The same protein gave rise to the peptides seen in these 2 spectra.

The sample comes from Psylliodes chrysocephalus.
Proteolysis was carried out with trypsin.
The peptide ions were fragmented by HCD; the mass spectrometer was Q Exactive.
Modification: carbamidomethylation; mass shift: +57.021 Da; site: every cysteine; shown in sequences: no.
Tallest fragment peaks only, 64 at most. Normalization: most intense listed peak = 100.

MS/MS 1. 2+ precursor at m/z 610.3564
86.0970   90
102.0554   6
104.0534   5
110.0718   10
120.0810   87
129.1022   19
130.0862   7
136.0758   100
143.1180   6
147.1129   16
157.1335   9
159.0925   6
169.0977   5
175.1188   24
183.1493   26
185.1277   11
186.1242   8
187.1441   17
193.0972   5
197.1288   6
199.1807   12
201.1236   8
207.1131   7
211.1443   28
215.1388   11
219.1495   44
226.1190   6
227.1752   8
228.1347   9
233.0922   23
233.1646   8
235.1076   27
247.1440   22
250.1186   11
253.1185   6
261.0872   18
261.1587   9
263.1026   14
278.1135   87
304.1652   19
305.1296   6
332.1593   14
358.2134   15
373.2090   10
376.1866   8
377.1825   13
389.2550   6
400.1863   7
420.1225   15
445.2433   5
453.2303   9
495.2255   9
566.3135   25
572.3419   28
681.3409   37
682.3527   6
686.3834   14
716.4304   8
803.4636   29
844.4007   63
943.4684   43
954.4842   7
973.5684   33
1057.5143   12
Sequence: VFGISTLDIVR
Match confidence: 99%
Explained peaks: 175.1188 (y1) | 716.4304 (y6) | 803.4636 (y7) | 973.5684 (y9) | 247.1440 (b2) | 304.1652 (b3) | 219.1495 (a2) | 86.0970 (Imm-L/I) | 120.0810 (Imm-F)
Further peaks fit a co-eluting peptide: YNVYDLFMR, charge 2, m/z 610.79; its peaks: 278.1135 (b2) | 377.1825 (b3) | 453.2303 (y3) | 566.3135 (y4) | 681.3409 (y5) | 844.4007 (y6) | 943.4684 (y7) | 1057.5143 (y8)

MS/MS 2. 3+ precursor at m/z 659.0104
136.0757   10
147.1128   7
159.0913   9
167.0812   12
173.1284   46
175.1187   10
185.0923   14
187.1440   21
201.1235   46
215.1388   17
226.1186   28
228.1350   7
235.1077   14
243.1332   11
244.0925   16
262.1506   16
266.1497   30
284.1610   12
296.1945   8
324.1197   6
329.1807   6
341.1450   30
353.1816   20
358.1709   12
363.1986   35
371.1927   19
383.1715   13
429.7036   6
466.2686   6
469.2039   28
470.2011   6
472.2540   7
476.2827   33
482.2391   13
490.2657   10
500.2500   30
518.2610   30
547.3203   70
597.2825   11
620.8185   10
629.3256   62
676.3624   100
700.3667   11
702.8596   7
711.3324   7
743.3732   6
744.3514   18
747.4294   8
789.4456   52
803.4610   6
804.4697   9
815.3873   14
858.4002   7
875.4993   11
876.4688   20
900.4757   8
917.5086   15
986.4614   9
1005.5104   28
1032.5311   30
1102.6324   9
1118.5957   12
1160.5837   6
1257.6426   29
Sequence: VTPSVSFPQDQLEALTSR
Match confidence: 99%
Explained peaks: 175.1187 (y1) | 262.1506 (y2) | 363.1986 (y3) | 476.2827 (y4) | 547.3203 (y5) | 676.3624 (y6) | 789.4456 (y7) | 917.5086 (y8) | 1032.5311 (y9) | 1160.5837 (y10) | 1257.6426 (y11) | 629.3256 (y11²⁺) | 702.8596 (y12²⁺) | 201.1235 (b2) | 900.4757 (y8-NH3) | 466.2686 (b5-H2O) | 700.3667 (b7-H2O) | 173.1284 (a2) | 167.0812 (internal PS-H2O) | 185.0923 (internal PS) | 187.1440 (internal LT-CO) | 215.1388 (internal LT) | 226.1186 (internal PQ) | 235.1077 (internal SF) | 243.1332 (internal LE) | 244.0925 (internal QD) | 266.1497 (internal PSV-H2O) | 284.1610 (internal PSV) | 341.1450 (internal PQD) | 353.1816 (internal QLE-H2O) | 371.1927 (internal QLE) | 469.2039 (internal PQDQ) | 518.2610 (internal PSVSF) | 711.3324 (internal PQDQLE)

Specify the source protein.
Malate dehydrogenase, mitochondrial (PSYICH_LOCUS1346, A0A9P0CJV0).

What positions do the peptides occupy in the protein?
VFGISTLDIVR (165-175), VTPSVSFPQDQLEALTSR (211-228).

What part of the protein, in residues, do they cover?
In residues: 29 of 335, or 9%.